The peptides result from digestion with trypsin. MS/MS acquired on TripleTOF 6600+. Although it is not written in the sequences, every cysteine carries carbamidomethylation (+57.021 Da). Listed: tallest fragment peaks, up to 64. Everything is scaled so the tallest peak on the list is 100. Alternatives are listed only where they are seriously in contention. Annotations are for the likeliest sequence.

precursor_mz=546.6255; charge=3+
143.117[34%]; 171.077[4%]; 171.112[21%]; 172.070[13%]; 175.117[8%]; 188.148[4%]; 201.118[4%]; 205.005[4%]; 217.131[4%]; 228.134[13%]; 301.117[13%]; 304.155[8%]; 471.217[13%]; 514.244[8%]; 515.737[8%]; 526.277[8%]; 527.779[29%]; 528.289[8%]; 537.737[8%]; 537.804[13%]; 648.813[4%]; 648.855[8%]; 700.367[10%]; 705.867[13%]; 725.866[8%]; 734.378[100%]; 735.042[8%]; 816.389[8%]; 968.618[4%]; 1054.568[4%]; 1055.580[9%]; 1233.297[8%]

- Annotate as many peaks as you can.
  175.117 (y1 +R); 700.367 (y6); 1054.568 (y9 +PEK); 527.779 (y9++); 648.855 (y11++ +EI); 705.867 (y12++ +N); 734.378 (y13++ +G); 171.112 (b2 +AV); 228.134 (b3 +G); 471.217 (b5 +NE); 725.866 (y13-NH3++); 143.117 (a2); 172.070 (GN internal)

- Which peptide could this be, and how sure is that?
  AVGNEIPEKPNKGER
Probability: 99%

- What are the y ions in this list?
  y1, y6, y9, y11, y12 and y13.

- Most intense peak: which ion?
  m/z 734.378 represents y13++, namely the last 13 residues (GNEIPEKPNKGER), charge 2+.

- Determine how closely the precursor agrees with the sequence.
  We calculate m/z 546.6250, so the error is +0.8 ppm.